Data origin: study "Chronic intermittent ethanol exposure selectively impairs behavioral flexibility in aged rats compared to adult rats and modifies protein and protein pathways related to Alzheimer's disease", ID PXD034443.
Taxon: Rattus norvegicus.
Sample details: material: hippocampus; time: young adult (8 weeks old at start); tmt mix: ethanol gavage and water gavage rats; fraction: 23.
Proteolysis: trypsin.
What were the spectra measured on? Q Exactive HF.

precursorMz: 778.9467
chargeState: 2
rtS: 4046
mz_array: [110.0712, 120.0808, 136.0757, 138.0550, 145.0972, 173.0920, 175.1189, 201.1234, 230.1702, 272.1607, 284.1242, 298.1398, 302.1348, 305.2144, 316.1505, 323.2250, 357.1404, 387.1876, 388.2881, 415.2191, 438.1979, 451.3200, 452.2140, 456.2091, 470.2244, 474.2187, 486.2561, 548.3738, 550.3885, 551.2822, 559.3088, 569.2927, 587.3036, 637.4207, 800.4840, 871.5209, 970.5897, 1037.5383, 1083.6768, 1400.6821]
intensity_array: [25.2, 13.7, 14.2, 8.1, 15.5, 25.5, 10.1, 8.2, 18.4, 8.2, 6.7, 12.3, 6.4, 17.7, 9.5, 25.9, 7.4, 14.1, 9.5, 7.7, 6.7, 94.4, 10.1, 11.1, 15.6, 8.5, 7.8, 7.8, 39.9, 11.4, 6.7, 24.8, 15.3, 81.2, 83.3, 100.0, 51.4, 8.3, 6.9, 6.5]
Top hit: TAVDSLVAYSVK[TMTpro]
Match confidence: 99%
Mods: a TMTpro tag on K12
Molecular formula: C64[13C]7H118N14[15N]2O22
Theoretical neutral mass: 1555.8782 Da
Mass error: +0.4 ppm
Organism: Rattus norvegicus
Residues the ladder does not order: T1-A2
Fragment assignments:
y_5: 871.5209
y_1: 451.3200
y_4: 800.4840
y_3: 637.4207
y_6: 970.5897
y_2: 550.3885
b_2: 173.0920
b_6-H2O: 569.2927
tag ion: 305.2144
a_2: 145.0972
b_6: 587.3036
imm(Y): 136.0757
b_4: 387.1876
int DSL-H2O: 298.1398
b_5-H2O: 456.2091
int DSL: 316.1505
b_5: 474.2187
int SL: 201.1234
b_3: 272.1607
int VDSL: 415.2191
y_7: 1083.6768
a_6: 559.3088
int VDS-H2O: 284.1242
int VDS: 302.1348